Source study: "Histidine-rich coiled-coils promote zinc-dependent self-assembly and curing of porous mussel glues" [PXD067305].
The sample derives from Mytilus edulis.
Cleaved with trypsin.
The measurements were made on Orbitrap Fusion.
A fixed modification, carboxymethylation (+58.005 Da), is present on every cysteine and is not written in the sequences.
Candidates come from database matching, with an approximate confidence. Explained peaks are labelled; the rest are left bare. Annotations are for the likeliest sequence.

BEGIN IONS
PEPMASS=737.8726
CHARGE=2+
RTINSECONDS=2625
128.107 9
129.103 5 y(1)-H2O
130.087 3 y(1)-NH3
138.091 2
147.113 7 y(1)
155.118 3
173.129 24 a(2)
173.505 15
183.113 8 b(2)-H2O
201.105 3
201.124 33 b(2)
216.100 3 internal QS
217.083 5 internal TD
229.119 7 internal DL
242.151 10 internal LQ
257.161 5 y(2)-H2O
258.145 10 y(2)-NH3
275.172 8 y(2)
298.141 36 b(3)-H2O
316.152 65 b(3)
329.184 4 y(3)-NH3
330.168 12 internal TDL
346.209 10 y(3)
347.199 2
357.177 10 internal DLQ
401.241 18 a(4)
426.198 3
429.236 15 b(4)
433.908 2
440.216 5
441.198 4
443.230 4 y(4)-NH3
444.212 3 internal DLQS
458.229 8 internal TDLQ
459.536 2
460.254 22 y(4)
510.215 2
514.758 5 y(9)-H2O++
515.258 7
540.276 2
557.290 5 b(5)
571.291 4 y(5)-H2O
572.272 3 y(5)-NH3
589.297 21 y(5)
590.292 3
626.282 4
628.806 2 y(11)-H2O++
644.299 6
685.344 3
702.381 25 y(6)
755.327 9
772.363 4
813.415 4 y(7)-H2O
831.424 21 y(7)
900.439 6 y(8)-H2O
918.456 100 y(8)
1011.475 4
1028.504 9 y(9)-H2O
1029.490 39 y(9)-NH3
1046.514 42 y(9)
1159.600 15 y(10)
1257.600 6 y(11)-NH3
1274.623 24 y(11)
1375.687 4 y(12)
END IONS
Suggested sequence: VTDLQSELENAQK
P(correct): 99%
Molecular formula: C61H103N17O25 | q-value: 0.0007 | Protein: MYH6_7 (MEDL_36678, A0A8S3SV11) | Protein positions: 1500-1512